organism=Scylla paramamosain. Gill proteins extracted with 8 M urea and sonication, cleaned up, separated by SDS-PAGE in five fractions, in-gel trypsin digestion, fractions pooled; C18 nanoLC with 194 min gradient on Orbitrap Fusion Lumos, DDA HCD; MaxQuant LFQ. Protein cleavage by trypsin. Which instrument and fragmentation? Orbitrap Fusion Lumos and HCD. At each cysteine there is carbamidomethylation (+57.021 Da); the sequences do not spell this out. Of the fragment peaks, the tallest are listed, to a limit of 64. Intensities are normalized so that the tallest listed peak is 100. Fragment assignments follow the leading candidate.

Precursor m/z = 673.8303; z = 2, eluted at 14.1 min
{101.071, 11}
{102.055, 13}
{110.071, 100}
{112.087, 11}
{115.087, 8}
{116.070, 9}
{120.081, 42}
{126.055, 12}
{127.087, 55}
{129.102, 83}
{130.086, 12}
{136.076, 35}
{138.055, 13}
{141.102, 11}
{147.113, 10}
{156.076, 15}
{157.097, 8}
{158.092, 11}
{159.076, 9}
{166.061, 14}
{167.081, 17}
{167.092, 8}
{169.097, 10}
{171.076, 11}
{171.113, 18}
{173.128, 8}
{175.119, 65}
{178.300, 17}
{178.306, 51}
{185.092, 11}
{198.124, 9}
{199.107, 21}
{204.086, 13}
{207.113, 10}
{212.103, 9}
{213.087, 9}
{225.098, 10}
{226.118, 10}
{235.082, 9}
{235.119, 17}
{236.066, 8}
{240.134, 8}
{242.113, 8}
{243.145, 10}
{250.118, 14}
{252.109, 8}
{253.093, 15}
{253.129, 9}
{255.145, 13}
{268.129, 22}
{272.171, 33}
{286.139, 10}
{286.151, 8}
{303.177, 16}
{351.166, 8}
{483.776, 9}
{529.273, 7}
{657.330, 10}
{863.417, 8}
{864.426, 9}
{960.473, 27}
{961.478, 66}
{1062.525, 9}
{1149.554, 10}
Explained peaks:
- 112.09: immonium R-NH3
- 158.09: y1-NH3
- 171.11: a2
- 175.12: y1
- 199.11: b2
- 268.13: b3-H2O
- 286.14: b3
- 286.15: y3-NH3
- 303.18: y3
- 657.33: y7-H2O
- 863.42: y9
- 960.47: y10
Best hit: TPSTPSTSSTPAGR
How sure: fairly confident
Other contenders: nothing close
Molecular formula: C54H91N17O23
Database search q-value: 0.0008
From protein: Lamin (O3P69_013522, A0AAW0SAQ6)
Location: 383-396
Neutral mass: 1345.646 Da
Order not fixed by the main ion series: T1-P2, S6-P11, A12-G13